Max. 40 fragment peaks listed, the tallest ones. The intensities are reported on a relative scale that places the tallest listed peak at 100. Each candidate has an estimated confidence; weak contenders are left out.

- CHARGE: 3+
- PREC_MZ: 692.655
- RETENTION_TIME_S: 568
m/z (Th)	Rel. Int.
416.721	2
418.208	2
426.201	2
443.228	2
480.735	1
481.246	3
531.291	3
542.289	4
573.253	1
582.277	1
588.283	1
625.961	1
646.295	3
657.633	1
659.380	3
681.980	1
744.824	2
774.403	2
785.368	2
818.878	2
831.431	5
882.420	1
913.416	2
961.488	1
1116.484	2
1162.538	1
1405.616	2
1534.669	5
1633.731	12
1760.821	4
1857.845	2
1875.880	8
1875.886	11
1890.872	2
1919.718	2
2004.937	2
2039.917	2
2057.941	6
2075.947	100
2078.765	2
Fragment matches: 418.21 = y3+; 531.29 = y4+; 659.38 = y5+; 774.40 = y6+; 831.43 = y7+; 480.74 = y8++; 1162.54 = y10+; 646.30 = y11++; 1405.62 = y12+; 1534.67 = y13+; 1633.73 = y14+; 1875.88 = y16+; 625.96 = y16+++; 2004.94 = y17+; 443.23 = b4+; 542.29 = b5+; 785.37 = b7+; 1116.48 = b10+; 573.25 = y10-NH3++; 1857.85 = y16-H2O+; 426.20 = b4-NH3+; 2075.95 = parent+
Best match: AENKVENESDEGDKIQDR 99%
Modifications: none | Elemental formula: C82H134N26O37 | Calculated mass: 2074.9403 Da | Intensity explained: 78% | Protein: SWI/SNF complex subunit SMARCC1 (Smarcc1, P97496) | Species: Mus musculus | Measured neutral mass: 2074.943 Da | Order not fixed by the main ion series: N3-K4, S9-D10, Q16-R18

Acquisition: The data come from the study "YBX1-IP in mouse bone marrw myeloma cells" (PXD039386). Organism(s): Mus musculus. Conditions of this sample: material: bone marrow myeloma cells; treatment: immunoprecipitation with anti-YBX1 antibody; extract: YBX1 immunoprecipitate, in-gel trypsin digest. The protease used was trypsin. Fragmentation was carried out by CID, with Q Exactive HF as the instrument.